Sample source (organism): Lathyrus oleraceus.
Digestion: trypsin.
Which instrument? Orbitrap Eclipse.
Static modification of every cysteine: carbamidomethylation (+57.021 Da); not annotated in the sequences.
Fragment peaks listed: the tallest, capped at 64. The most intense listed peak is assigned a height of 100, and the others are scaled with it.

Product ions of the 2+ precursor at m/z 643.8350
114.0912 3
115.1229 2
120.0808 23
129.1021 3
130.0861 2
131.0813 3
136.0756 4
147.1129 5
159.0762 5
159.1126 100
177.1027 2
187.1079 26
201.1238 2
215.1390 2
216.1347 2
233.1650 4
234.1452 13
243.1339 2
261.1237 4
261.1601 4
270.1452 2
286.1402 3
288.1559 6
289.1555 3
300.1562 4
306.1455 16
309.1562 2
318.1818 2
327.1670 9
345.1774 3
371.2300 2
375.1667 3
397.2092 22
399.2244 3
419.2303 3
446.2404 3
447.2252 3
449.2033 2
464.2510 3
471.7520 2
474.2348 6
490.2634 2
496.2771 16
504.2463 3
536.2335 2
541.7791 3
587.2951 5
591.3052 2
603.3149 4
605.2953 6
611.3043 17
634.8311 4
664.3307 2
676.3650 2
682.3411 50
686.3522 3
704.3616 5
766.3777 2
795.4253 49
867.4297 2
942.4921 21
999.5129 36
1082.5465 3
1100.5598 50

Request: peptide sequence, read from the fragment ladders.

Neutral mass 1285.655 Da (precursor m/z 643.8350, 2+).

y ions read from the C-terminal end; the starting point is water plus a proton (19.018):
y1 147.1129: +128.0951 = K
y2 234.1452: +87.0323 = S
y3 397.2092: +163.0640 = Y
y4 496.2771: +99.0679 = V
y5 611.3043: +115.0272 = D
y6 682.3411: +71.0368 = A
y7 795.4253: +113.0842 = L/I
y8 942.4921: +147.0668 = F
y9 999.5129: +57.0208 = G
y10 1100.5598: +101.0469 = T
Spacing between the final y ion and MH+: 186.10 = tentatively S + V, order unknown

b series | from N-terminus | start H+ (1.007):
b2 187.1079: +186.1006 = tentatively S + V, order unknown
b3 288.1559: +101.0480 = T
b4 345.1774: +57.0215 = G
b? 676.3650: +331.1876 = a stretch that the mass alone does not identify

From these steps alone: [186.1006 Da]TGFLADVYSK. L is written for L/I.

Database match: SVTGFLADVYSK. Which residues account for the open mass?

186.1006 = SV (calculated 186.100)
The whole peptide comes to 1285.655 Da, against 1285.655 measured.

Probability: 0.99
Peak labels: 120.0808 (imm(F)); 129.1021 (y1-18); 130.0861 (y1-17); 131.0813 (int TG-28); 136.0756 (imm(Y)); 147.1129 (y1); 159.0762 (int TG); 159.1126 (a2); 187.1079 (b2); 201.1238 (int VT); 216.1347 (y2-18); 233.1650 (int FL-28); 234.1452 (y2); 261.1601 (int FL); 270.1452 (b3-18); 286.1402 (int ADV); 288.1559 (b3); 300.1562 (int LAD); 306.1455 (int TGF); 318.1818 (int GFL); 327.1670 (b4-18); 345.1774 (b4); 397.2092 (y3); 399.2244 (int LADV); 419.2303 (int TGFL); 447.2252 (int FLAD); 449.2033 (int ADVY); 471.7520 (y8^2); 474.2348 (b5-18); 496.2771 (y4); 541.7791 (y10-18^2); 611.3043 (y5); 634.8311 (precursor-18^2); 664.3307 (y6-18); 676.3650 (b7); 682.3411 (y6); 795.4253 (y7); 942.4921 (y8); 999.5129 (y9); 1082.5465 (y10-18); 1100.5598 (y10)